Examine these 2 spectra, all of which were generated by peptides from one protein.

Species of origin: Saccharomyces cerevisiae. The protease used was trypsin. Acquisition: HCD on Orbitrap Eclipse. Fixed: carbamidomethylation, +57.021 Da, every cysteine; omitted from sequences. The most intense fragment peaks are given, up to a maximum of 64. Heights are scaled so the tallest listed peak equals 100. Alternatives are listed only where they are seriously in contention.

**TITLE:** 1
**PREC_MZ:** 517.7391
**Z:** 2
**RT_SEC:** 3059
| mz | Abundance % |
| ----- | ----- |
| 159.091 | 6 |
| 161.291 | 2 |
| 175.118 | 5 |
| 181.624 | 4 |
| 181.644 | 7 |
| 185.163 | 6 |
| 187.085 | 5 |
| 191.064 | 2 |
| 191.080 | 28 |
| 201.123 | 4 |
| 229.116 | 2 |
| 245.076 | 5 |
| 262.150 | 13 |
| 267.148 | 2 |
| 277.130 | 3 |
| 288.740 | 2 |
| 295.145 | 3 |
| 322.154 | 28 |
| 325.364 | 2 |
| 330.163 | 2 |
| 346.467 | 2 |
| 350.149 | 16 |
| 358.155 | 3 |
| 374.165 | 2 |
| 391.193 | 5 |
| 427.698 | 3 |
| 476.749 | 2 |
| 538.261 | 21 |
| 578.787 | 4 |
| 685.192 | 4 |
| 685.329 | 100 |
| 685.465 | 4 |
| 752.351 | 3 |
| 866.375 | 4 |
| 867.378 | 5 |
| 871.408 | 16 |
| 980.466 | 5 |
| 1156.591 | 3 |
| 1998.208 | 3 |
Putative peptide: YWFFESR
Chance of being right: 0.99
Peak labels: y1 (175.12) | y2 (262.15) | y3 (391.19) | y4 (538.26) | y5 (685.33) | y6 (871.41) | b2 (350.15) | y3-NH3 (374.17) | y6-NH3^2+ (427.70) | a2 (322.15) | internal FF-CO (267.15) | internal FF (295.15) | imm W (159.09)

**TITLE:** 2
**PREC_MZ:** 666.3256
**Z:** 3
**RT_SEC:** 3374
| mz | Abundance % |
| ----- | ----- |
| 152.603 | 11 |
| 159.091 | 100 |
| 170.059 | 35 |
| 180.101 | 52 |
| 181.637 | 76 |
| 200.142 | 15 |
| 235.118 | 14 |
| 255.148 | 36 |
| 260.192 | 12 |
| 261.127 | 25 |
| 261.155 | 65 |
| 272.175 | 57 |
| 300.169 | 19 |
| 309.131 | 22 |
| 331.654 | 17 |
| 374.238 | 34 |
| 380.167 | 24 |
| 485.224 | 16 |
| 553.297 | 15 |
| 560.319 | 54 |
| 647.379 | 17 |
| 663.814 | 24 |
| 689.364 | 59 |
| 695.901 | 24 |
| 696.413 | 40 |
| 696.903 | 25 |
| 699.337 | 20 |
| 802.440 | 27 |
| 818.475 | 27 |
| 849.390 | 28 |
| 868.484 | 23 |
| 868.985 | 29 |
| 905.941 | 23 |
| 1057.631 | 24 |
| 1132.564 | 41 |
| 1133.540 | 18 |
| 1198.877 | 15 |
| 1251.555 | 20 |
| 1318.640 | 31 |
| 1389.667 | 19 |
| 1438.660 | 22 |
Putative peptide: WLGNHAWSNELEWINK
Chance of being right: 0.99
Peak labels: y2 (261.16) | y3 (374.24) | y4 (560.32) | y5 (689.36) | y6 (802.44) | y9 (1132.56) | y10 (1318.64) | y11 (1389.67) | y14^2+ (849.39) | y15^2+ (905.94) | b2 (300.17) | b6-NH3^2+ (331.65) | a2 (272.18) | internal GNH (309.13) | internal GNHA (380.17) | imm W (159.09)

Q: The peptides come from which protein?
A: Vacuolar serine-type carboxypeptidase ATG42 (ATG42, P38109).

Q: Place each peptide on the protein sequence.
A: YWFFESR (108-114), WLGNHAWSNELEWINK (420-435).

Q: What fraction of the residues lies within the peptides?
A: They account for 23 of the protein's 508 residues (5%).